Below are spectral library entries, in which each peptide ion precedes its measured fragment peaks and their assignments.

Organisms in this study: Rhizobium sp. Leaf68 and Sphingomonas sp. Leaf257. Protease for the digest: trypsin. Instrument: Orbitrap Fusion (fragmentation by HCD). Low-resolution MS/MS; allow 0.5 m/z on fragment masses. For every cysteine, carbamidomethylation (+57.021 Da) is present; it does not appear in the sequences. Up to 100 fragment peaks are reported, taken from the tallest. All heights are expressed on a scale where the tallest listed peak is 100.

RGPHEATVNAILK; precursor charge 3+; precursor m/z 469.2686
- 110.22,8
- 120.16,8
- 129.11,33 (a1 or y1-H2O)
- 130.06,21
- 136.10,9
- 143.12,7
- 147.12,27 (y1)
- 157.09,8
- 158.03,5
- 159.10,6
- 173.04,11
- 175.09,9
- 186.12,8 (a2)
- 187.12,17 (y3(2+))
- 201.08,8
- 210.66,65
- 214.20,5 (b2)
- 215.14,6
- 223.08,17
- 224.62,49 (b4(2+))
- 242.03,10
- 260.16,19 (y2)
- 267.08,5
- 272.11,7
- 275.22,16
- 289.13,52 (b5(2+))
- 289.79,13
- 299.14,7
- 311.07,21 (b3)
- 313.02,6
- 316.04,5
- 324.68,30 (b6(2+))
- 337.17,5
- 340.22,9
- 346.34,7
- 353.04,6
- 355.04,6
- 357.27,6
- 361.16,10
- 366.18,30 (y10(3+) or b7-H2O(2+))
- 367.04,6
- 369.35,6
- 373.34,7 (y3)
- 374.37,6
- 375.26,20 (b7(2+))
- 380.97,5
- 383.19,8
- 386.27,10
- 387.32,6
- 389.26,5
- 390.22,6
- 398.17,5
- 400.30,6
- 401.62,8
- 403.03,7
- 405.30,5
- 410.01,13
- 410.84,13
- 415.93,23
- 420.27,19 (a4)
- 424.60,16 (b8(2+))
- 425.72,9
- 428.31,10
- 433.25,6
- 444.34,6 (y4)
- 446.11,6
- 448.23,44 (b4)
- 449.26,8 (b4 M+1)
- 450.34,7
- 451.30,6
- 452.35,5
- 457.18,7
- 459.36,7
- 460.39,10
- 463.27,10 (precursor-H2O(3+))
- 464.29,6
- 472.81,21 (b9-H2O(2+))
- 481.82,100 (b9(2+))
- 489.12,5
- 494.41,9
- 503.42,9
- 508.38,11 (b10-H2O(2+))
- 509.11,7
- 517.34,64 (b10(2+))
- 532.45,6
- 549.28,5
- 551.45,7
- 558.41,15 (y5)
- 559.51,5 (y5 M+1)
- 568.25,5
- 577.25,7 (b5)
- 648.27,6 (b6)
- 657.41,12 (y6)
- 658.65,5
- 723.39,12
- 746.43,5
- 749.35,7 (b7)
- 758.49,15 (y7)
- 829.48,15 (y8)
- 1033.55,8 (b10)
P(correct): 0.99

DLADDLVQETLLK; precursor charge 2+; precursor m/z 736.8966
- 120.07,7
- 129.04,5
- 130.06,6 (y1-NH3)
- 136.08,4
- 141.09,5
- 147.12,10 (y1)
- 157.03,2
- 159.05,4
- 175.10,4
- 183.07,4
- 184.06,3
- 185.10,3
- 187.13,7
- 201.13,100 (a2)
- 202.06,5
- 228.35,5
- 229.16,67 (b2)
- 242.14,3
- 243.09,4
- 258.05,3
- 260.18,8 (y2)
- 282.14,3 (b3-H2O)
- 299.35,2
- 300.17,14 (b3)
- 302.12,18
- 314.33,3
- 328.09,3
- 344.10,11
- 369.21,4
- 373.28,8 (y3)
- 387.21,6 (a4)
- 397.15,5 (b4-H2O)
- 413.13,3
- 415.17,13 (b4)
- 416.28,3 (b4 M+1)
- 427.09,3
- 443.14,4
- 455.19,4
- 457.21,3
- 458.24,3
- 459.21,4
- 466.27,2
- 472.26,5
- 474.33,16 (y4)
- 483.25,3
- 484.21,3
- 486.25,3
- 512.14,5 (b5-H2O)
- 514.15,4
- 515.40,3
- 526.20,2
- 528.21,4
- 530.30,12 (b5)
- 545.25,5
- 553.23,3
- 567.34,4
- 568.34,4
- 572.53,3
- 584.31,3
- 585.28,6
- 597.34,3
- 598.28,5
- 603.44,16 (y5)
- 607.00,6
- 615.30,4
- 625.24,4 (b6-H2O)
- 629.38,3
- 630.34,3
- 633.56,3
- 642.23,3
- 643.30,10 (b6)
- 644.25,4 (b6 M+1)
- 666.42,3
- 679.86,3
- 684.42,3
- 696.41,4
- 700.24,4
- 713.44,9 (y6-H2O)
- 714.39,12 (y6-NH3 or a7)
- 715.41,3
- 731.44,31 (y6)
- 732.43,7 (y6 M+1)
- 739.36,3
- 742.46,5 (b7)
- 753.47,2
- 774.66,5
- 792.24,3
- 798.44,4
- 814.58,4
- 825.04,3
- 830.55,39 (y7)
- 831.51,9 (y7 M+1)
- 881.36,3
- 943.56,8 (y8)
- 944.63,4 (y8 M+1)
- 967.49,5
- 968.80,3
- 1058.63,11 (y9)
- 1059.54,4 (y9 M+1)
- 1173.68,5 (y10)
P(correct): 0.99

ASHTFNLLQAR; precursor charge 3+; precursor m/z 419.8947
- 110.22,3
- 114.15,2
- 115.18,3
- 116.12,5
- 120.12,12 (imm. F)
- 131.12,4 (a2)
- 145.03,5
- 146.06,6
- 147.08,15
- 148.08,9
- 149.05,6
- 158.09,11 (y1-NH3)
- 159.11,2
- 170.07,3
- 175.08,30 (y1)
- 176.10,3
- 178.78,5
- 182.08,3
- 189.06,3
- 190.10,4
- 191.12,4
- 192.09,3
- 193.10,3
- 199.18,7
- 200.15,4
- 211.12,3
- 221.23,4
- 225.11,6
- 229.11,5
- 233.27,3
- 235.22,3
- 236.12,3
- 239.16,5
- 242.10,5
- 244.16,2
- 246.13,17 (y2)
- 249.03,3
- 249.80,4
- 258.70,4
- 260.12,3
- 262.09,2
- 278.23,4
- 283.64,2
- 284.64,3
- 285.27,2
- 292.85,4
- 296.16,9 (b3)
- 297.29,4
- 298.23,5
- 307.06,13
- 307.96,4
- 321.18,4
- 326.14,2
- 328.24,4
- 329.76,5
- 339.22,10
- 340.20,7
- 341.33,5
- 342.21,3
- 346.18,2
- 354.84,5
- 356.23,14 (y3-H2O)
- 357.21,15 (y3-NH3)
- 358.18,3 (y3-NH3 M+1)
- 363.78,27
- 366.15,5
- 372.30,3
- 374.23,100 (y3)
- 375.18,10 (y3 M+1)
- 379.24,5
- 386.26,2
- 397.40,13
- 398.25,3
- 452.35,2
- 465.21,4
- 470.19,3
- 482.25,3
- 487.30,57 (y4)
- 488.32,9 (y4 M+1)
- 498.40,3
- 500.29,4
- 516.26,3
- 526.26,6
- 534.94,3
- 544.24,6 (b5)
- 587.27,3
- 600.42,9 (y5)
- 613.31,6
- 623.22,3
- 630.30,4
- 640.33,10 (b6-H2O)
- 641.29,6
- 658.32,24 (b6)
- 659.27,7 (b6 M+1)
- 726.36,3
- 743.37,3
- 753.41,6
- 754.36,4
- 771.41,13 (b7)
- 772.38,4 (b7 M+1)
P(correct): 0.99